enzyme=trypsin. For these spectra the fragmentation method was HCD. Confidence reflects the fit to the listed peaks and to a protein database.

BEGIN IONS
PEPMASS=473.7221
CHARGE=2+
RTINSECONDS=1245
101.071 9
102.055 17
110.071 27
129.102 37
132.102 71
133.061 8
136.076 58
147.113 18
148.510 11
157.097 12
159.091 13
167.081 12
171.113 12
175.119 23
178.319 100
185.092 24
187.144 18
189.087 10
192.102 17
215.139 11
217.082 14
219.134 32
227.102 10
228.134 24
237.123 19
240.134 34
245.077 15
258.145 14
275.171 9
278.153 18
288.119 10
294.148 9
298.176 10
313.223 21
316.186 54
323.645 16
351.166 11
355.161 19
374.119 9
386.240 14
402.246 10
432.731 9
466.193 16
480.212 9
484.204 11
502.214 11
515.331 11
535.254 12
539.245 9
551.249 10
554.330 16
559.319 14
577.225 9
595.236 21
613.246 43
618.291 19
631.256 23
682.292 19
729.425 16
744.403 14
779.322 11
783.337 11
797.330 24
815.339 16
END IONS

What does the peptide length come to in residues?
It has 8 residues.

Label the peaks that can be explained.
a1 at 102.055 | y1 at 132.102 | y2 at 219.134 | b2-H2O at 240.134 | b2 at 258.145 | y3-H2O at 298.176 | y3 at 316.186 | b3-H2O at 355.161 | int(DEE) at 374.119 | b4-H2O at 484.204 | b4 at 502.214 | b5-H2O at 613.246 | b5 at 631.256 | b7-H2O at 797.330 | b7 at 815.339

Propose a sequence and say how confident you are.
EKDEEPSL - 0.99